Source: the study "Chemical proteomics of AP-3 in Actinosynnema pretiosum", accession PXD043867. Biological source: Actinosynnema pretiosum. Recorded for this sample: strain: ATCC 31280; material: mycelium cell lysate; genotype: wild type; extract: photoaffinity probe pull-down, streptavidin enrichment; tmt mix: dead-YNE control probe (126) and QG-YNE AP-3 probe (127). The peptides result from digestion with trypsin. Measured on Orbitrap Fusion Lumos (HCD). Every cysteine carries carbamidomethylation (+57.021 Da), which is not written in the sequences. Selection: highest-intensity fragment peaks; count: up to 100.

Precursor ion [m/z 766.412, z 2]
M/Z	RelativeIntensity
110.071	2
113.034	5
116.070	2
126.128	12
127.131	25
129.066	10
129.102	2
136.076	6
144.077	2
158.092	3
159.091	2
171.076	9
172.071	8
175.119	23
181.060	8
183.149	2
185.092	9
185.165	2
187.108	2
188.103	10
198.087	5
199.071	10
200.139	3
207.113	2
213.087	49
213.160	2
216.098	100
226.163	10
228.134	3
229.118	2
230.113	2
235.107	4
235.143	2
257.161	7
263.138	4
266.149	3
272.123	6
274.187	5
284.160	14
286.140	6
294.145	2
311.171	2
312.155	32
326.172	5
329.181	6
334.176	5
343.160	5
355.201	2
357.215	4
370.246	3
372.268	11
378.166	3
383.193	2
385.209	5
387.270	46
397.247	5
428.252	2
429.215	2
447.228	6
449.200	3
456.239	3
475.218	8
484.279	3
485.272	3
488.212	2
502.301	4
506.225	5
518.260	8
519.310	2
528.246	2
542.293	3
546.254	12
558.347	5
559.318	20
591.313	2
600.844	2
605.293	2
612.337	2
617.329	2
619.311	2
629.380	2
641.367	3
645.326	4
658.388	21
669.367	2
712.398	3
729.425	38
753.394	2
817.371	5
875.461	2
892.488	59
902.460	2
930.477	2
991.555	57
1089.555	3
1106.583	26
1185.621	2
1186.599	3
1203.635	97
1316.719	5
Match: TNLPDVYAVGDIVR (almost certain)
Matched intensity: 78%
From protein: Dihydrolipoyl dehydrogenase (lpdA, A0AA45LC15)
Neutral mass: 1530.809 Da
Identified fragments: 175.12 y1+ | 274.19 y2+ | 387.27 y3+ | 502.30 y4+ | 559.32 y5+ | 658.39 y6+ | 729.43 y7+ | 892.49 y8+ | 991.56 y9+ | 1106.58 y10+ | 1203.64 y11+ | 1316.72 y12+ | 216.10 b2+ | 329.18 b3+ | 158.09 y1-NH3+ | 257.16 y2-NH3+ | 370.25 y3-NH3+ | 485.27 y4-NH3+ | 542.29 y5-NH3+ | 641.37 y6-NH3+ | 712.40 y7-NH3+ | 875.46 y8-NH3+ | 1089.56 y10-NH3+ | 1185.62 y11-H2O+ | 1186.60 y11-NH3+ | 198.09 b2-H2O+ | 199.07 b2-NH3+ | 311.17 b3-H2O+ | 312.16 b3-NH3+ | 188.10 a2+ | 185.09 internal PD-CO | 185.17 internal IV-CO | 200.14 internal NL-CO | 207.11 internal YA-CO | 213.09 internal PD | 213.16 internal IV | 228.13 internal NL | 229.12 internal DI | 235.11 internal YA | 235.14 internal VY-CO | 263.14 internal VY | 272.12 internal VGD | 286.14 internal GDI | 326.17 internal LPD | 334.18 internal VYA | 343.16 internal AVGD | 378.17 internal DVY | 385.21 internal VGDI | 449.20 internal DVYA | 475.22 internal PDVY | 546.25 internal PDVYA | 645.33 internal PDVYAV | 136.08 Imm-Y